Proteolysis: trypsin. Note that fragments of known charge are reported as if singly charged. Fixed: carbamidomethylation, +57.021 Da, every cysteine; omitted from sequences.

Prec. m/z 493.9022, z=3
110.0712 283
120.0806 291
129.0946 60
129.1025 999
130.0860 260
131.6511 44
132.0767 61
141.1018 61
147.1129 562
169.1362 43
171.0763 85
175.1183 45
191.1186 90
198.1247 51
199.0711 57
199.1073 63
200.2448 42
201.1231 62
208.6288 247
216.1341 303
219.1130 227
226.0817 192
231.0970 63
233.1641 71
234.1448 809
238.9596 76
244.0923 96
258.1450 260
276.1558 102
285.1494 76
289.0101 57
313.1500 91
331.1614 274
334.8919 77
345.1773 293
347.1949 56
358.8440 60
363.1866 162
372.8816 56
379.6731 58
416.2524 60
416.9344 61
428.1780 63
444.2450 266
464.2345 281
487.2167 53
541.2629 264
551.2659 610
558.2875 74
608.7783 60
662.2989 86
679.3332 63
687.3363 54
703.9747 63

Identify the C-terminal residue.
Lysine (K).

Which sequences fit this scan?
KSDINENQSTESK
How sure: very strong

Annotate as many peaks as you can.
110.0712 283 unassigned
120.0806 291 unassigned
129.0946 60 unassigned
129.1025 999 y1-H2O
130.0860 260 y1-NH3
131.6511 44 unassigned
132.0767 61 unassigned
141.1018 61 unassigned
147.1129 562 y1
169.1362 43 unassigned
171.0763 85 unassigned
175.1183 45 unassigned
191.1186 90 unassigned
198.1247 51 b2-H2O
199.0711 57 unassigned
199.1073 63 b2-NH3
200.2448 42 unassigned
201.1231 62 unassigned
208.6288 247 unassigned
216.1341 303 b2
219.1130 227 unassigned
226.0817 192 NE-H2O internal
231.0970 63 TE internal
233.1641 71 unassigned
234.1448 809 y2
238.9596 76 unassigned
244.0923 96 NE internal
258.1450 260 unassigned
276.1558 102 unassigned
285.1494 76 unassigned
289.0101 57 unassigned
313.1500 91 b3-H2O
331.1614 274 b3
334.8919 77 unassigned
345.1773 293 y3-H2O
347.1949 56 unassigned
358.8440 60 unassigned
363.1866 162 y3
372.8816 56 unassigned
379.6731 58 unassigned
416.2524 60 a4
416.9344 61 unassigned
428.1780 63 unassigned
444.2450 266 b4
464.2345 281 y4
487.2167 53 unassigned
541.2629 264 b5-NH3
551.2659 610 y5
558.2875 74 b5
608.7783 60 unassigned
662.2989 86 y6-NH3
679.3332 63 unassigned
687.3363 54 b6
703.9747 63 unassigned